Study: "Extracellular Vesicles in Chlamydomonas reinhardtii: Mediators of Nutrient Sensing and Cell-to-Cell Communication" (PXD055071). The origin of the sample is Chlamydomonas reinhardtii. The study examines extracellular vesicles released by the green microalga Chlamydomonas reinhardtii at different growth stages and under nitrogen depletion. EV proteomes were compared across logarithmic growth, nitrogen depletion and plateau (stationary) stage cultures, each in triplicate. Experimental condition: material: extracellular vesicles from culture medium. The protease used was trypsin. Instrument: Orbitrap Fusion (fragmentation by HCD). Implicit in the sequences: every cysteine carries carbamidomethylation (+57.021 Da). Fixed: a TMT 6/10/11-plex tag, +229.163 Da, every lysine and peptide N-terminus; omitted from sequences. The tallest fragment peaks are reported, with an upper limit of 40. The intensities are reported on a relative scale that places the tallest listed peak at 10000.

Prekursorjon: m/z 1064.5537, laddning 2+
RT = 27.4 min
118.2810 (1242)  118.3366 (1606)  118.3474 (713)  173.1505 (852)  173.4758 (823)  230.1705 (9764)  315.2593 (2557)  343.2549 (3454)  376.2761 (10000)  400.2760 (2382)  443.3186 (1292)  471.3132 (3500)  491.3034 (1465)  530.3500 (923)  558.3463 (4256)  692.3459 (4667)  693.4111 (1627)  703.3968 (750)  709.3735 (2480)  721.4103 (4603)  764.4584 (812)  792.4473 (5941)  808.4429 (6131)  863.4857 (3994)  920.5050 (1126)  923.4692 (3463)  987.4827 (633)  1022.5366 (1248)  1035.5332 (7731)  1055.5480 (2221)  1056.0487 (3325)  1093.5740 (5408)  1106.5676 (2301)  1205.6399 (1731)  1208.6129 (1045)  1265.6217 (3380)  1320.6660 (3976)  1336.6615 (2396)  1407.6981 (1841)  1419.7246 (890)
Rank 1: LGASYAAGDAVDVW[Dioxidation]DK
Confidence in the match: good
Mods: dioxidation on W14; Share of listed intensity explained: 94%; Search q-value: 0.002; Precursor neutral mass: 2127.093 Da; Residues whose order the peaks leave open: none
Fragment assignments:
230.1705 tag ion
315.2593 a1
343.2549 b1
376.2761 y1
400.2760 b2
443.3186 a3
471.3132 b3
491.3034 y2
530.3500 a4
558.3463 b4
692.3459 y3-NH3
693.4111 a5
703.3968 b5-H2O
709.3735 y3
721.4103 b5
792.4473 b6
808.4429 y4
863.4857 b7
920.5050 b8
923.4692 y5
1022.5366 y6
1035.5332 b9
1055.5480 prec-H2O++
1056.0487 prec-NH3++
1093.5740 y7
1106.5676 b10
1205.6399 b11
1208.6129 y8
1265.6217 y9
1320.6660 b12
1336.6615 y10
1407.6981 y11
1419.7246 b13